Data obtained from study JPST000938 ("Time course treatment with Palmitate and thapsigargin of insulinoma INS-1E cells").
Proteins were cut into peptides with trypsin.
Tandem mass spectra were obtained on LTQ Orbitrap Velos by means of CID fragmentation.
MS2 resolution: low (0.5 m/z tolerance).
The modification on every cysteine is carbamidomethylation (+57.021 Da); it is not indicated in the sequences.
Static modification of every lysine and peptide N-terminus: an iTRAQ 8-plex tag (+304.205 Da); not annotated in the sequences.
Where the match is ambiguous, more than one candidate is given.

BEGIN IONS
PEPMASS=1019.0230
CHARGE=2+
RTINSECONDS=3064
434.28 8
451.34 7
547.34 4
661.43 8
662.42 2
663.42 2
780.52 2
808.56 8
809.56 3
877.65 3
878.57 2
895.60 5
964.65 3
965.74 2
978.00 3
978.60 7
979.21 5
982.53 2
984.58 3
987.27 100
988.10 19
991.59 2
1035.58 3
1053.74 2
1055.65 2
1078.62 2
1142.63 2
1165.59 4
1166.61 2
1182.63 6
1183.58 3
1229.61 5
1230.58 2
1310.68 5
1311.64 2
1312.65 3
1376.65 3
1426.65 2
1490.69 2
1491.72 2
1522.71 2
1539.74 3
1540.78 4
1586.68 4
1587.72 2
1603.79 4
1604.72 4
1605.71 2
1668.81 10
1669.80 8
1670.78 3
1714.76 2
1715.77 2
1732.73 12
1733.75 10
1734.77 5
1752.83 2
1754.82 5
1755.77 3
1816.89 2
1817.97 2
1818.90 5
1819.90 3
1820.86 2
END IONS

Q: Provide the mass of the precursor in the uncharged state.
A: Computed: 2036.031 Da. Method: (m/z − 1.00728) × 2.

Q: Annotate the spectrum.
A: 451.34 -> y1, 984.58 -> y5, 1055.65 -> y6, 1142.63 -> y7, 1229.61 -> y8, 1376.65 -> y9, 1490.69 -> y10, 1603.79 -> y11, 547.34 -> b2, 661.43 -> b3, 808.56 -> b4, 895.60 -> b5, 982.53 -> b6, 1182.63 -> b8, 1310.68 -> b9, 1586.68 -> b11, 964.65 -> b6-H2O, 1035.58 -> b7-H2O, 1165.59 -> b8-NH3, 780.52 -> a4, 662.42 -> b3+i, 809.56 -> b4+i, 965.74 -> b6-H2O+i, 1166.61 -> b8-NH3+i, 1183.58 -> b8+i, 1230.58 -> y8+i, 1311.64 -> b9+i, 1491.72 -> y10+i, 1587.72 -> b11+i, 1604.72 -> y11+i

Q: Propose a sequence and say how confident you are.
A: ELNFSSAEQM(ox)EK (confidence 99%)

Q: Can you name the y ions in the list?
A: y1, y5, y6, y7, y8, y9, y10 and y11.

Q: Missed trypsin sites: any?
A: Missed cleavages: none.

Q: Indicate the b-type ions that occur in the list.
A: b2, b3, b4, b5, b6, b8, b9 and b11.